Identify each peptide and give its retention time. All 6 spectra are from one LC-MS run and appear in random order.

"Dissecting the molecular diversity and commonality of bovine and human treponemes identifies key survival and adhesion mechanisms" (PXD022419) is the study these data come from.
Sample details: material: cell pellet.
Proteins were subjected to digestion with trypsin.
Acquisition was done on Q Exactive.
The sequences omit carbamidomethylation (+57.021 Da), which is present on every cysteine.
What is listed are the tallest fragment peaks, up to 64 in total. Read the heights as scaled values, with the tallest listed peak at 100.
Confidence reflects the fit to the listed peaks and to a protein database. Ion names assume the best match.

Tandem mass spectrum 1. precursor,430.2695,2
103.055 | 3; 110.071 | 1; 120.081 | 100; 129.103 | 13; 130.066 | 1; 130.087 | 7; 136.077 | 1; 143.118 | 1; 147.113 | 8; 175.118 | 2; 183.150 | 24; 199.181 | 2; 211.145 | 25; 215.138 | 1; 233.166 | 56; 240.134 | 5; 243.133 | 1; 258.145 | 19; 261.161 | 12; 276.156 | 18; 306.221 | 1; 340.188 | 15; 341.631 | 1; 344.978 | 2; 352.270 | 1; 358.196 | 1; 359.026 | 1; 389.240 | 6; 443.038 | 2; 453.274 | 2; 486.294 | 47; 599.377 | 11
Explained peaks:
imm F	120.08
y1-H2O	129.10
y1-NH3	130.09
y1	147.11
IP-CO internal	183.15
IP internal	211.15
LE-CO internal	215.14
a2	233.17
LE internal	243.13
y2-H2O	258.15
b2	261.16
y2	276.16
PLE internal	340.19
y3	389.24
IPLE internal	453.27
y4	486.29
y5	599.38
First choice: FIIPLEK (very high)
Elution time: 53.2 minutes

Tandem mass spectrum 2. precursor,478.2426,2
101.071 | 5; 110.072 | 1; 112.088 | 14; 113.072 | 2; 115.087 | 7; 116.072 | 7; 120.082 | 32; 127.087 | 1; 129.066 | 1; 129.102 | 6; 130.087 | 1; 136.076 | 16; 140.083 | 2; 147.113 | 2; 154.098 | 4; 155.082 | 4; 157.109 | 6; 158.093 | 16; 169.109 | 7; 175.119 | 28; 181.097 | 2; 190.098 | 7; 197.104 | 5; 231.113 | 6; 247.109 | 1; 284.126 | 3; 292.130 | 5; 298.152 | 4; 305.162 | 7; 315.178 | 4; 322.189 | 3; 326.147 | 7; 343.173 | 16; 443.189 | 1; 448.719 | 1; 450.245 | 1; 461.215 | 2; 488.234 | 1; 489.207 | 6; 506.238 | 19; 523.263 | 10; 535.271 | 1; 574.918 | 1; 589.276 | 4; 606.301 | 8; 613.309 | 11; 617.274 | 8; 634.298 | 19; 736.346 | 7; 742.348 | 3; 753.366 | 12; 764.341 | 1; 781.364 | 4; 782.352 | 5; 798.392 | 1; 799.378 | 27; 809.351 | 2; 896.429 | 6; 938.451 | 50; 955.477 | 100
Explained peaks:
imm Q	101.07
imm R-NH3	112.09
imm F	120.08
imm Y	136.08
y1-H2O	157.11
y1-NH3	158.09
y1	175.12
b2-NH3	197.10
YQ internal	292.13
y2-NH3	305.16
a3	315.18
y2	322.19
b3-NH3	326.15
b3	343.17
y3	450.25
b4-H2O	488.23
b4-NH3	489.21
b4	506.24
a5	606.30
y4	613.31
b5-NH3	617.27
b5	634.30
y5	742.35
a6	753.37
b6-NH3	764.34
b6	781.36
y6-NH3	782.35
y6	799.38
parent	955.48
First choice: RGEYQFR (very high)
Elution time: 22.6 minutes

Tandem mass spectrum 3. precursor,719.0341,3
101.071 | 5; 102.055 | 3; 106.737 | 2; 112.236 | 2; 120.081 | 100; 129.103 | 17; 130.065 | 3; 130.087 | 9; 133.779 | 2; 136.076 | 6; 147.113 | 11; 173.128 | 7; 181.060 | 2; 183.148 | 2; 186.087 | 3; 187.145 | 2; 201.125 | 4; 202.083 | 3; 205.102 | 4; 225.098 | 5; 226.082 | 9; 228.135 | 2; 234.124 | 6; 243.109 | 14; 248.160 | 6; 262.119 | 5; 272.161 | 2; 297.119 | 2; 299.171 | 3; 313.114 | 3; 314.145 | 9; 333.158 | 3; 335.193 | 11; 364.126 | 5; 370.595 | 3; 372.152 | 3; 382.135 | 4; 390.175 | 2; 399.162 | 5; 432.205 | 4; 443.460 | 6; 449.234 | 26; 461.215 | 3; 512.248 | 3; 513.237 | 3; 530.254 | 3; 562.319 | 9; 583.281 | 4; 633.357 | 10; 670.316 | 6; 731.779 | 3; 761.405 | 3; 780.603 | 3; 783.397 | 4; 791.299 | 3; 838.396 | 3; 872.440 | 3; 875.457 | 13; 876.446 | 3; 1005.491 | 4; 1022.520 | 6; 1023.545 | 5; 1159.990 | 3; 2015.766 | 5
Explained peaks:
a1	101.07
imm F	120.08
y1-H2O	129.10
y1-NH3	130.09
y1	147.11
SL-CO internal	173.13
AN internal	186.09
SL internal	201.13
NS internal	202.08
b2-H2O	225.10
b2-NH3	226.08
IN internal	228.14
NF-CO internal	234.12
b2	243.11
y2	248.16
NF internal	262.12
SLA internal	272.16
LAN internal	299.17
b3-NH3	313.11
NQA internal	314.15
ANF internal	333.16
y3	335.19
FNQ internal	390.18
b4-H2O	399.16
y4-NH3	432.21
y4	449.23
FNQA internal	461.22
b5-H2O	512.25
b5	530.25
y5	562.32
b6-H2O	583.28
y6	633.36
b7-H2O	670.32
y7	761.41
b8-H2O	783.40
b9	872.44
y8	875.46
y9-NH3	1005.49
y9	1022.52
First choice: QNSSLASLANFFNQAINSTK (very high)
Elution time: 80.4 minutes

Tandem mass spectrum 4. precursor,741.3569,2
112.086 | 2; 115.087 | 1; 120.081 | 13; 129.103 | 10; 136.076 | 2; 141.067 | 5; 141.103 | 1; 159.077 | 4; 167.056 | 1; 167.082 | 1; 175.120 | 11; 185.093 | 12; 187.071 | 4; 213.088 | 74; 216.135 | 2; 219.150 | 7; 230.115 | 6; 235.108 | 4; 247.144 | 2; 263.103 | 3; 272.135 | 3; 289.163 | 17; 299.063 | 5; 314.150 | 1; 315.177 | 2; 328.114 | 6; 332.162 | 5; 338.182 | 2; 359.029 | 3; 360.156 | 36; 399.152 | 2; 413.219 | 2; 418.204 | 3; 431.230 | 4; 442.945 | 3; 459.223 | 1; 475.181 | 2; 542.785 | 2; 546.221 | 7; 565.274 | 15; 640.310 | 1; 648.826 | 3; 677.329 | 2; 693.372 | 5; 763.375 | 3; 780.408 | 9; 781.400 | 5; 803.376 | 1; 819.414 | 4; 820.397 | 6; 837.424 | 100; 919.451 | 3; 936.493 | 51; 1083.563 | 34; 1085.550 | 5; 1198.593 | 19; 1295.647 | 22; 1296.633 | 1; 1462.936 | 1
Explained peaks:
imm R-NH3	112.09
imm F	120.08
a2	159.08
y1	175.12
DP-CO internal	185.09
b2	187.07
DP internal	213.09
SK internal	216.14
FV-CO internal	219.15
DF-CO internal	235.11
FV internal	247.14
DF internal	263.10
y2-NH3	272.14
y2	289.16
DPD internal	328.11
PDF internal	360.16
b4	399.15
y3	418.20
b9 2+	459.22
DPDF internal	475.18
b5	546.22
y4	565.27
y5	693.37
y6-NH3	763.38
y6	780.41
y7-H2O	819.41
y7-NH3	820.40
y7	837.42
y8	936.49
y9	1083.56
y10	1198.59
y11	1295.65
First choice: ADPDFVGSKFENR (very high)
Elution time: 37.7 minutes

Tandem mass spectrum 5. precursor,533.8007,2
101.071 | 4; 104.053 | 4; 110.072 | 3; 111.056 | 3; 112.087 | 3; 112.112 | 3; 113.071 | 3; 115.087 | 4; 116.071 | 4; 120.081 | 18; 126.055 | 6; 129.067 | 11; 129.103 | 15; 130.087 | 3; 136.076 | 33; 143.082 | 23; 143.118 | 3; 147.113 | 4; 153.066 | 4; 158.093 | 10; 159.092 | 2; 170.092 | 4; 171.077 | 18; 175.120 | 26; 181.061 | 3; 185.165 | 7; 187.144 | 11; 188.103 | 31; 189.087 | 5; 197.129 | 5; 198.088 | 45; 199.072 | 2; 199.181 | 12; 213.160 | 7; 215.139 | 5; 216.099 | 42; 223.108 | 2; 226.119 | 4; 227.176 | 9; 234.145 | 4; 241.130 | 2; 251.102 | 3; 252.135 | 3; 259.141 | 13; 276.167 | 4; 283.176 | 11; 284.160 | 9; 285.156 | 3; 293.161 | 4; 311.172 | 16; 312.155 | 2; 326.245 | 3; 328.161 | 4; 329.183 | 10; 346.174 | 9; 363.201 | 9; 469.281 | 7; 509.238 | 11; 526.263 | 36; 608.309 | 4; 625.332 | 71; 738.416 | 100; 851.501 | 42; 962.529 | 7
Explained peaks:
imm R-NH3	112.09
imm Y	136.08
y1-NH3	158.09
ST-H2O internal	171.08
y1	175.12
IV-CO internal	185.17
TI-CO internal	187.14
a2	188.10
ST internal	189.09
TI-H2O internal	197.13
b2-H2O	198.09
b2-NH3	199.07
II-CO internal	199.18
IV internal	213.16
TI internal	215.14
b2	216.10
YS-CO internal	223.11
II internal	227.18
YS internal	251.10
y2-NH3	259.14
y2	276.17
b3-H2O	311.17
b3-NH3	312.16
IIV internal	326.25
b3	329.18
y3-NH3	346.17
y3	363.20
y4-NH3	509.24
y4	526.26
y5-NH3	608.31
y5	625.33
y6	738.42
y7	851.50
First choice: NTIIVYSTR (very high)
Elution time: 36.6 minutes

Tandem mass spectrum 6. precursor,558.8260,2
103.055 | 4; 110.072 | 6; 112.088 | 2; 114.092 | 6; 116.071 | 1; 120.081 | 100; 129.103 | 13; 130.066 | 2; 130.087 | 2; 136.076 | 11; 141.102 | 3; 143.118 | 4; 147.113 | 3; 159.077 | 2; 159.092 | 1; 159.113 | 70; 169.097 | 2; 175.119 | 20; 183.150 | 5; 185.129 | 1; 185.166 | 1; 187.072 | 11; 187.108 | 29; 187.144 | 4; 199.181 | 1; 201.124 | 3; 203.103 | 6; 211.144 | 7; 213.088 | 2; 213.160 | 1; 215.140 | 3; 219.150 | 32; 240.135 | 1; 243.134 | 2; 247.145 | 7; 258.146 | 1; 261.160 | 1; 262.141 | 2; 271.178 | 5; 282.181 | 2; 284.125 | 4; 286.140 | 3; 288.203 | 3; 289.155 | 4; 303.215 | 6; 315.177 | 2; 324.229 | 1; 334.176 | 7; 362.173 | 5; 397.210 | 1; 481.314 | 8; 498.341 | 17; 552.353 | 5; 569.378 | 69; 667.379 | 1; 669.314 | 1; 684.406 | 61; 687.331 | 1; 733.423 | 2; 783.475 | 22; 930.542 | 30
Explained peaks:
imm R-NH3	112.09
imm F	120.08
DA-CO internal	159.08
a2	159.11
b2-H2O	169.10
y1	175.12
PI-CO internal	183.15
DA internal	187.07
b2	187.11
PI internal	211.14
VF-CO internal	219.15
VF internal	247.15
y2-NH3	271.18
API internal	282.18
DAP internal	284.13
VDA internal	286.14
y2	288.20
PII internal	324.23
b3	334.18
FVD internal	362.17
DAPI internal	397.21
y4-NH3	481.31
y4	498.34
y5-NH3	552.35
y5	569.38
y6-NH3	667.38
y6	684.41
y7	783.48
y8	930.54
First choice: SVFVDAPIIR (very high)
Elution time: 53.3 minutes